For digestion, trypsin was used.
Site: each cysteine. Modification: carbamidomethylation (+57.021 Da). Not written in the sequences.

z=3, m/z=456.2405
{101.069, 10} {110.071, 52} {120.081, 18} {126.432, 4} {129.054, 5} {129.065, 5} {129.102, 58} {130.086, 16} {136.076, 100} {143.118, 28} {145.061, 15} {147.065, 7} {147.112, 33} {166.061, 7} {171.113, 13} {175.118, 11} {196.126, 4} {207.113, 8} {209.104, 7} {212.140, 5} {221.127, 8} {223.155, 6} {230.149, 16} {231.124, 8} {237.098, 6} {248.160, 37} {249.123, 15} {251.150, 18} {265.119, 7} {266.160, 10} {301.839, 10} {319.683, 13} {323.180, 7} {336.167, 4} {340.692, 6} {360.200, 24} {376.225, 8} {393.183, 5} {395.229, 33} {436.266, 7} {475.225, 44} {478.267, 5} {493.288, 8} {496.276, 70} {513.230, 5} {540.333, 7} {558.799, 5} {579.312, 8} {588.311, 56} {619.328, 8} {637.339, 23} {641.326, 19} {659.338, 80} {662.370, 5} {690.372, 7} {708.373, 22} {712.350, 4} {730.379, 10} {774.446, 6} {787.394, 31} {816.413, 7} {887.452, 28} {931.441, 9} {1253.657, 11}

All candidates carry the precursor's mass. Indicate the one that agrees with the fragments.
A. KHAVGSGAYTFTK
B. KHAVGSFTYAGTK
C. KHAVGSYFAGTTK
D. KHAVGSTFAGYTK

Candidate A: KHAVGSGAYTFTK.

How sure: firm, 99%
Peaks accounted for: 101.07 = int(GA-CO); 110.07 = H immonium; 120.08 = F immonium; 129.07 = int(GA); 129.10 = y1-H2O; 130.09 = y1-NH3; 136.08 = Y immonium; 143.12 = int(AV-CO); 145.06 = int(GS); 147.11 = y1; 171.11 = int(AV); 209.10 = int(HA); 221.13 = int(TF-CO); 230.15 = y2-H2O; 248.16 = y2; 249.12 = int(TF); 265.12 = int(YT); 266.16 = b2; 395.23 = y3; 436.27 = b4; 478.27 = y4-H2O; 493.29 = b5; 496.28 = y4; 513.23 = int(YTFT); 619.33 = b7-H2O; 637.34 = b7; 641.33 = y5-H2O; 659.34 = y5; 690.37 = b8-H2O; 708.37 = b8; 730.38 = y6; 787.39 = y7; 931.44 = y9